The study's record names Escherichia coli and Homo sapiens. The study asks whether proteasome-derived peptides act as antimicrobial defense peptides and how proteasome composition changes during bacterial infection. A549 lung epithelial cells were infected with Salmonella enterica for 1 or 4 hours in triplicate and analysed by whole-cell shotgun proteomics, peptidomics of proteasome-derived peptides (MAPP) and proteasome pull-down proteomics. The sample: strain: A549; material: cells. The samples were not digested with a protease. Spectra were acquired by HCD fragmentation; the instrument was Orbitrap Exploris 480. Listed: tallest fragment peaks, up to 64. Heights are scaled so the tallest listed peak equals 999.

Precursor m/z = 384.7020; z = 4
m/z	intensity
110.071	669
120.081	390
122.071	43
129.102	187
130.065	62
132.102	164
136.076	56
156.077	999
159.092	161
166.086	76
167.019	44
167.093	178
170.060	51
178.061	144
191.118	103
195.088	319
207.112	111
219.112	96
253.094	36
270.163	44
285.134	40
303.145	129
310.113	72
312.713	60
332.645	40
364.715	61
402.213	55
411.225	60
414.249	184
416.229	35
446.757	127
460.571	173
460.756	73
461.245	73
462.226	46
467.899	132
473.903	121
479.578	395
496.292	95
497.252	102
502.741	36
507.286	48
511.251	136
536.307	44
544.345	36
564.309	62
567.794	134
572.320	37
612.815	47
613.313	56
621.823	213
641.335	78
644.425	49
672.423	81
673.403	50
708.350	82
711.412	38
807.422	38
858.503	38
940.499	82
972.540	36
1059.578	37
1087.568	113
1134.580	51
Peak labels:
- H immonium, 110.071
- F immonium, 120.081
- a(2), 129.102
- y(1), 156.077
- W immonium, 159.092
- int GH-CO, 167.093
- int GH, 195.088
- int HD, 253.094
- y(2)-H2O, 285.134
- y(2), 303.145
- int GHD, 310.113
- y(6)^2+, 364.715
- y(7)^2+, 414.249
- y(3), 416.229
- y(11)^3+, 460.571
- y(12)^3+, 479.578
- b(9)-NH3^2+, 502.741
- y(8)^2+, 507.286
- b(9)^2+, 511.251
- y(9)^2+, 564.309
- y(5), 572.320
- y(10)-H2O^2+, 612.815
- y(10)-NH3^2+, 613.313
- y(10)^2+, 621.823
Best candidate: VGHDNWVRGVLFH
Reliability: very high
Formula: C71H102N22O17; Monoisotopic mass: 1534.7793 Da; Precursor error: -0.3 ppm; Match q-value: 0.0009; Taxon: Homo sapiens; Residues the ladder does not order: none